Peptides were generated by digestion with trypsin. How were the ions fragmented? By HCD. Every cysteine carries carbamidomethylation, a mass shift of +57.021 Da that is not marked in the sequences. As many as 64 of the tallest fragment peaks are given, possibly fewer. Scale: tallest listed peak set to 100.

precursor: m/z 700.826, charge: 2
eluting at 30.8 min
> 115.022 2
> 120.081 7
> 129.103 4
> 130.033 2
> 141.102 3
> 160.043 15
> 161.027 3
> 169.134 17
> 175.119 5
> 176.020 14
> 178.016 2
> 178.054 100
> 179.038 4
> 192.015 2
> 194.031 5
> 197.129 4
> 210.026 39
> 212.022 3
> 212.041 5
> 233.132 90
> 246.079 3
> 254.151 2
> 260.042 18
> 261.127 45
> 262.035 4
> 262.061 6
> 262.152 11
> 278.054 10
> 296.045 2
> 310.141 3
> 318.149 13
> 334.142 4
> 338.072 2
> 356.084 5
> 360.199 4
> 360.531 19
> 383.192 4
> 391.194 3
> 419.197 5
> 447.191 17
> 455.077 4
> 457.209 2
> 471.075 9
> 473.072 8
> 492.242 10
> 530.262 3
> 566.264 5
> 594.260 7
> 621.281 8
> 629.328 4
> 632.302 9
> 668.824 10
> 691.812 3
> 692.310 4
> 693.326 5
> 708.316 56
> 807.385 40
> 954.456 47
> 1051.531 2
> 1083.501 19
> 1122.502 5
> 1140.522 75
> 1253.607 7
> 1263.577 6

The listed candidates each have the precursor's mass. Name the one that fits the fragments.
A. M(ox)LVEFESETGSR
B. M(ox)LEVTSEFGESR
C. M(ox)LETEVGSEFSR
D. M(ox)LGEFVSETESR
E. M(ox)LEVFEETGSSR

M(ox)LGEFVSETESR, listed as D.

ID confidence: 99%
Annotation: 120.08 [immonium F], 175.12 [y1], 197.13 [b2-CH4SO], 233.13 [a2], 254.15 [b3-CH4SO], 261.13 [b2], 262.15 [y2], 318.15 [b3], 334.14 [GEF internal], 383.19 [b4-CH4SO], 391.19 [y3], 419.20 [a4], 447.19 [b4], 492.24 [y4], 530.26 [b5-CH4SO], 566.26 [a5], 594.26 [b5], 621.28 [y5], 629.33 [b6-CH4SO], 668.82 [precursor-CH4SO++], 691.81 [precursor-H2O++], 692.31 [precursor-NH3++], 693.33 [b6], 708.32 [y6], 807.39 [y7], 954.46 [y8], 1083.50 [y9], 1122.50 [y10-H2O], 1140.52 [y10], 1253.61 [y11]